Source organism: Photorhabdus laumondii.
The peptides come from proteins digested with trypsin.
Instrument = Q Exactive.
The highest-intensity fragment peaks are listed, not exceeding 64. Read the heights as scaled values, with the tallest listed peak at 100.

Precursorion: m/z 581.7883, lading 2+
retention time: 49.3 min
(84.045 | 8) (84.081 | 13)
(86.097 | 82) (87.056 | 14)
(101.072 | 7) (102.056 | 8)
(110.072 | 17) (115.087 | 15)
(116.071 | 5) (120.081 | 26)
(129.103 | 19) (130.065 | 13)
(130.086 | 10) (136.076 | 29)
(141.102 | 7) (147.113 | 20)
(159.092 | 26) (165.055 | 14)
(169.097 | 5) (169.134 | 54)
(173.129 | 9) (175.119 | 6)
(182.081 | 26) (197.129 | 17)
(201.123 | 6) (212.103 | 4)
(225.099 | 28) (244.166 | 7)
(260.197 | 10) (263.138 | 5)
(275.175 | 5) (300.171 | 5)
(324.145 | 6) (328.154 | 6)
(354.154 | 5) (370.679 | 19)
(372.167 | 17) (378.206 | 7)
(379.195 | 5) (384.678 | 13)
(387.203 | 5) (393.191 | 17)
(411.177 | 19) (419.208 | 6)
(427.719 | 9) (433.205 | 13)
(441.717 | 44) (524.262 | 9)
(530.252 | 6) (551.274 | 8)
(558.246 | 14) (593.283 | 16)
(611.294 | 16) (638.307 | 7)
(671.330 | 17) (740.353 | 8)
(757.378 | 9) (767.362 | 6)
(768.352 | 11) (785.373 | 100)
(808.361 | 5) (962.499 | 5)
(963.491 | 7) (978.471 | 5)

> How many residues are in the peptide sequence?
It has 9 residues.

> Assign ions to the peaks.
  182.081 y1 +Y
  378.206 y3 +PV
  372.167 b3 +FSH
  558.246 b4 +W
  671.330 b5 +L
  785.373 b6 +N
  393.191 b6^2
  441.717 b7^2 +P
  263.138 y2-H2O
  354.154 b3-H2O
  767.362 b6-H2O
  768.352 b6-NH3
  384.678 b6-NH3^2
  433.205 b7-NH3^2
  963.491 b8-H2O
  530.252 a4
  757.378 a6
  169.134 PV-CO internal
  197.129 PV internal
  212.103 NP internal
  225.099 SH internal
  300.171 WL internal
  324.145 HW internal
  411.177 SHW internal
  524.262 SHWL internal
  551.274 HWLN internal
  86.097 immonium L/I
  87.056 immonium N
  110.072 immonium H
  120.081 immonium F
  136.076 immonium Y
  159.092 immonium W

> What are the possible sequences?
  FSHWLNPVY (0.99)

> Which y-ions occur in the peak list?
y1 and y3.